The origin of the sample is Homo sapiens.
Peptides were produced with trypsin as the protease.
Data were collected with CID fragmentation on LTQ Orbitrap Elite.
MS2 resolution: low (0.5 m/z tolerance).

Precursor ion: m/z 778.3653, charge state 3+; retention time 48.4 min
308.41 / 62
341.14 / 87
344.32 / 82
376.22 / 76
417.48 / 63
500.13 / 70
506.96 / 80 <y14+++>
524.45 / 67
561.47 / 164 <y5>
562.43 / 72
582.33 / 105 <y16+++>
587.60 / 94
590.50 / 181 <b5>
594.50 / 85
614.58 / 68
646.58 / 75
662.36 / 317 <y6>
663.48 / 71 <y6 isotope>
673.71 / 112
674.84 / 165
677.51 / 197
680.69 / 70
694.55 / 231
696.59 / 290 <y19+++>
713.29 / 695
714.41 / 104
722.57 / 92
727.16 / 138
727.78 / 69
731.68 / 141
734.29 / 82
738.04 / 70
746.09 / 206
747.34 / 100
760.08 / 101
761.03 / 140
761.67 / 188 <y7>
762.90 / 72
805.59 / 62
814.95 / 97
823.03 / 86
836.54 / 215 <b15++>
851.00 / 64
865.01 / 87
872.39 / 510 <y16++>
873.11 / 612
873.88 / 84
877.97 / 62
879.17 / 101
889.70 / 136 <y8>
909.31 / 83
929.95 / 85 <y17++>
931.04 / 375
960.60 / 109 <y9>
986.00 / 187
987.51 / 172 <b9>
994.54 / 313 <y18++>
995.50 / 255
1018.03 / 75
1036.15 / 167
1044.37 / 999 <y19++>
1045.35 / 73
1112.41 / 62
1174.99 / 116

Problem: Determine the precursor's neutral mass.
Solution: It is 2332.074 Da, since (m/z − 1.00728) × 3 gives that value.

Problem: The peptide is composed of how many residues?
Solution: The peptide has 21 residues.

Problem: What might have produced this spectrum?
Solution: {"VFVEDPEGNKEEAQVTPDSDK": "99%"}

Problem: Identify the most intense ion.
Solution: Identity of m/z 1044.37: y19++ - the last 19 residues (VEDPEGNKEEAQVTPDSDK), charge 2+.

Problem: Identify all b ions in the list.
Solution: b5, b9 and b15.

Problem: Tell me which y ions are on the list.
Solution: y5, y6, y7, y8, y9, y14, y16, y17, y18 and y19.

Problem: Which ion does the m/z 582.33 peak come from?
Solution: At m/z 582.33 the ion is y16+++, which denotes the last 16 residues (PEGNKEEAQVTPDSDK), charge 3+.